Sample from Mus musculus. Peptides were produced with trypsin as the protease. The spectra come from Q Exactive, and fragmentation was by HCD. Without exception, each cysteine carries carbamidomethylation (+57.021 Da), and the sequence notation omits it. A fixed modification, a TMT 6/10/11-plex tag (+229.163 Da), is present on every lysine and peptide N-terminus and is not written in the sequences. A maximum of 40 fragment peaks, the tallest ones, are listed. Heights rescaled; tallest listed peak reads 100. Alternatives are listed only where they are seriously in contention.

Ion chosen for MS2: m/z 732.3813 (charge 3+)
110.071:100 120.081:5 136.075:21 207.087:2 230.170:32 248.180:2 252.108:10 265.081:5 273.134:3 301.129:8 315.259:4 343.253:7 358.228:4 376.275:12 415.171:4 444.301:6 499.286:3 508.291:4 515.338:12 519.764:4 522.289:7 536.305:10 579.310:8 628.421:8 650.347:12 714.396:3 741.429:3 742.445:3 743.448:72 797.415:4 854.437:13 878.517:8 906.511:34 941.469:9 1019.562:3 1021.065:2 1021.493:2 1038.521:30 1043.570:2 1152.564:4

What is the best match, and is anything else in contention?
LTALDYHNPSGFNCK, confident

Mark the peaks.
- 110.071: imm H
- 120.081: imm F
- 136.075: imm Y
- 230.170: whole tag
- 252.108: int(HN)
- 273.134: int(YH-CO)
- 301.129: int(YH)
- 315.259: a1
- 343.253: b1
- 376.275: y1
- 415.171: int(YHN)
- 444.301: b2
- 515.338: b3
- 519.764: y7++
- 522.289: b7++
- 536.305: y2
- 579.310: b8++
- 628.421: b4
- 650.347: y3
- 743.448: b5
- 797.415: y4
- 854.437: y5
- 878.517: a6
- 906.511: b6
- 941.469: y6
- 1021.493: y7-NH3
- 1038.521: y7
- 1043.570: b7
- 1152.564: y8

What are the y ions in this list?
y1, y2, y3, y4, y5, y6, y7 and y8.

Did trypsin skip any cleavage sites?
No, none.

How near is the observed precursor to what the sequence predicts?
From the calculated m/z, 732.3822, an error of -1.2 ppm follows.